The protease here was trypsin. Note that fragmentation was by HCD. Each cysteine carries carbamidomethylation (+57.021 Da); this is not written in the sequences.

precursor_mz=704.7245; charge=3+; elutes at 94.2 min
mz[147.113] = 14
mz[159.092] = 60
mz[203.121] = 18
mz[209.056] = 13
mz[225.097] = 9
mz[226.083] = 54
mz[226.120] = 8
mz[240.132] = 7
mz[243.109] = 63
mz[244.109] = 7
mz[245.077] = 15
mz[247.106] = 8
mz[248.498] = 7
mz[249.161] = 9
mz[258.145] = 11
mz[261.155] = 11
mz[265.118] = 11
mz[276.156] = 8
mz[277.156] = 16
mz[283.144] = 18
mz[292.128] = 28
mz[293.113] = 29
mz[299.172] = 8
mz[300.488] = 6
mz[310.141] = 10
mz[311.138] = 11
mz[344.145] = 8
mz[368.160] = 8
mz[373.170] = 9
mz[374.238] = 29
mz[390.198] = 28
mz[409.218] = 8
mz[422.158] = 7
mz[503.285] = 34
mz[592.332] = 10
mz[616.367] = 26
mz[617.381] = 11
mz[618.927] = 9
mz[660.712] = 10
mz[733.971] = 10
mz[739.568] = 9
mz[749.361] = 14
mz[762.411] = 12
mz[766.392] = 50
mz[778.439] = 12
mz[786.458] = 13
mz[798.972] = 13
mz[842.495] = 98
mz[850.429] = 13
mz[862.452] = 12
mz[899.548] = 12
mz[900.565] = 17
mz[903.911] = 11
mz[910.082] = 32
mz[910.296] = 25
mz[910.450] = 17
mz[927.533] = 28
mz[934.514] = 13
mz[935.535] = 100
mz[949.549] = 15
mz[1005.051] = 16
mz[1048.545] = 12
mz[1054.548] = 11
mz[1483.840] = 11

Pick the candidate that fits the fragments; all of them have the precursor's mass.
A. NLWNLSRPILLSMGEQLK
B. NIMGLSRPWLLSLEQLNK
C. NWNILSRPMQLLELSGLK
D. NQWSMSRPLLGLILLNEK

Candidate D.

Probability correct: 99%
Peak assignments: 147.113 = y1, 159.092 = immonium W, 225.097 = b2-H2O, 226.083 = b2-NH3, 243.109 = b2, 258.145 = y2-H2O, 276.156 = y2, 373.170 = y3-NH3, 390.198 = y3, 503.285 = y4, 616.367 = y5, 798.972 = y14²⁺, 842.495 = y15²⁺, 899.548 = y8, 935.535 = y16²⁺